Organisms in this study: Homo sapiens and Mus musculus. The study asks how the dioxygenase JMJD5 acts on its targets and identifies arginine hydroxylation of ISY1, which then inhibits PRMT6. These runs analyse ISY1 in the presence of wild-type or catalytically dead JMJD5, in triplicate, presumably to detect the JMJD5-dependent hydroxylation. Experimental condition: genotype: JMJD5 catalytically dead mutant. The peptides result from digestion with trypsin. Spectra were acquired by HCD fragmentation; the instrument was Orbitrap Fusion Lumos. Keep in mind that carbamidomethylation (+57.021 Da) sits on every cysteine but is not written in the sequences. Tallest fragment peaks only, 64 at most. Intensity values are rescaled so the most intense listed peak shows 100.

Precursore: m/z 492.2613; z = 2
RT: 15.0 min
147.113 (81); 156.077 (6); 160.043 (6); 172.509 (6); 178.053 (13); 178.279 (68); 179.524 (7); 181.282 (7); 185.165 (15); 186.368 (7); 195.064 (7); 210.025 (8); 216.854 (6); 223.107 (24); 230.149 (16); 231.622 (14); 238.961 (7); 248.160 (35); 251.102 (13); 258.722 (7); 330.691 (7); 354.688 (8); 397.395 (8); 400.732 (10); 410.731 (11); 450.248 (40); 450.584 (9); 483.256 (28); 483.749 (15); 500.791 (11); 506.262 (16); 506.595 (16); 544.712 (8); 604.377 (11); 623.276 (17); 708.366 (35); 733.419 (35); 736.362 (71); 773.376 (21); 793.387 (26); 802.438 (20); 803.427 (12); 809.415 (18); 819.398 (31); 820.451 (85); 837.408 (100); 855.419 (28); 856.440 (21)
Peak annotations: 147.113: y1 +K; 248.160: y2 +T; 604.377: y5 +RSL; 733.419: y6 +E; 820.451: y7 +S; 410.731: y7^2; 251.102: b2 +YS; 623.276: b5 +ERS; 736.362: b6 +L; 837.408: b7 +T; 230.149: y2-18; 802.438: y7-18; 803.427: y7-17; 819.398: b7-18; 223.107: a2; 708.366: a6; 809.415: a7; 483.256: p-18^2; 483.749: p-17^2
Suggested sequence: YSERSLTK (confidence 99%)
Mods: none
Molecular formula: C42H70N12O15
Precursor error: -0.3 ppm
Explained intensity: 61%
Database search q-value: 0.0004
Protein: Elongator complex protein 3 (ELP3, Q9H9T3)
Protein positions: 207-214
Species: Homo sapiens